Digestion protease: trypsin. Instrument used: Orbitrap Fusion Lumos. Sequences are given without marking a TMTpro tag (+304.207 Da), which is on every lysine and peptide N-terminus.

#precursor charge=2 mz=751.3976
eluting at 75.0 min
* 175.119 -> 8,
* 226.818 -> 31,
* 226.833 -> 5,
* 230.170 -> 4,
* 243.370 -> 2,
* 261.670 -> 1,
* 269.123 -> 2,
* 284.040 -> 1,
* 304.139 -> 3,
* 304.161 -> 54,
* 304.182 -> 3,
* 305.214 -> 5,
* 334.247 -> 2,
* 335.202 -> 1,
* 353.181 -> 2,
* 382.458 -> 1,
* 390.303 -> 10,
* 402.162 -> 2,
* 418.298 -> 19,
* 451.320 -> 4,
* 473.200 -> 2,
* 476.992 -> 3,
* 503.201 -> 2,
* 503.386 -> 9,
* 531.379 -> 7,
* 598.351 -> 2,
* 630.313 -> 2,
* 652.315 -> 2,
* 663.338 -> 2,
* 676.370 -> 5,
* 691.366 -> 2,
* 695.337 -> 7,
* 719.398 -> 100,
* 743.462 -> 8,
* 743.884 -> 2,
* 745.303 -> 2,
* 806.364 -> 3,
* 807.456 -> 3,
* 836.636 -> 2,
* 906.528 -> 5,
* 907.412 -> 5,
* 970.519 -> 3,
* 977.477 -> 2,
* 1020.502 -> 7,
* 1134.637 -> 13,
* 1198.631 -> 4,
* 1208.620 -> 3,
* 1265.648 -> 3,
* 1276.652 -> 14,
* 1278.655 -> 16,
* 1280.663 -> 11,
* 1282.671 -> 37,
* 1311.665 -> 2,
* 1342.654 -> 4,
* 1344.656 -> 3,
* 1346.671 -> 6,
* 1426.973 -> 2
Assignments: 175.119 = y1 +R; 304.161 = y2 +E; 695.337 = y5 +YLD; 418.298 = b1 +I; 531.379 = b2 +I; 807.456 = b4 +M(ox)E; 970.519 = b5 +Y; 1198.631 = b7 +LD; 402.162 = y3-NH3; 806.364 = y6-H2O; 907.412 = y7-CH4SO; 1020.502 = y8-CH4SO; 743.462 = b4-CH4SO; 906.528 = b5-CH4SO; 1134.637 = b7-CH4SO; 390.303 = a1; 503.386 = a2; 719.398 = parent-CH4SO++; 305.214 = cleaved tag
Best candidate: IIM(ox)EYLDER
Confidence: confident, 99%
Modifications: oxidation on M3
Formula: C60[13C]7H109N13[15N]2O21S
Calculated mass: 1500.7819 Da
Bonds covered: 6 of 8
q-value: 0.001
Order not fixed by the main ion series: M3-E4, L6-D7